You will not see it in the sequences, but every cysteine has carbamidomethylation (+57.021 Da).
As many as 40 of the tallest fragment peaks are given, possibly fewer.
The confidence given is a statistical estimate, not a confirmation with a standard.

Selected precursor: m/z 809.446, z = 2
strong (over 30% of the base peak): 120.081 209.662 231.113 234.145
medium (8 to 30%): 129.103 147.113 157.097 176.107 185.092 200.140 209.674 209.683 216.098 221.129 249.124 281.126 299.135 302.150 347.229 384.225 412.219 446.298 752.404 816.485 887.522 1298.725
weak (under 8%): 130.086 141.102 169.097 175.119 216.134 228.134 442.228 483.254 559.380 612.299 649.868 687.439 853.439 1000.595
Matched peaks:
147.113  y1 +K
234.145  y2 +S
347.229  y3 +L
446.298  y4 +V
559.380  y5 +L
687.439  y6 +Q
816.485  y7 +E
887.522  y8 +A
1000.595  y9 +L
1298.725  y12 +PSN
649.868  y12++
249.124  b2 +FT
129.103  y1-H2O
130.086  y1-NH3
216.134  y2-H2O
231.113  b2-H2O
302.150  b3-H2O
221.129  a2
141.102  int(AP-CO)
157.097  int(PS-CO)
169.097  int(AP)
185.092  int(PS)
200.140  int(NL-CO)
228.134  int(NL)
281.126  int(PSN-H2O)
299.135  int(PSN)
412.219  int(PSNL)
442.228  int(LAEQ)
483.254  int(PSNLA)
612.299  int(PSNLAE)
120.081  immonium F
What it could be:
- FTAPSNLAEQLVLSK (0.99)
Intensity explained: 79%
Cleavages seen: 11 of 14
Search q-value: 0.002
Measured neutral mass: 1616.877 Da
Peptide ends: one end was not made by the enzyme
Stretches of unproven order: F1-T2, P4-N6

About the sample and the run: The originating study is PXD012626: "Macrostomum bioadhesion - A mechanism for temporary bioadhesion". Organism: Macrostomum lignano. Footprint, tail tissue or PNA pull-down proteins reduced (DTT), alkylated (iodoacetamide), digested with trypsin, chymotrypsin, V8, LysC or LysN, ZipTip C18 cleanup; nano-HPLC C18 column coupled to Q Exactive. The sample: strain: DV1. Cleavage enzyme: trypsin. MS instrument: Q Exactive | fragmentation: HCD.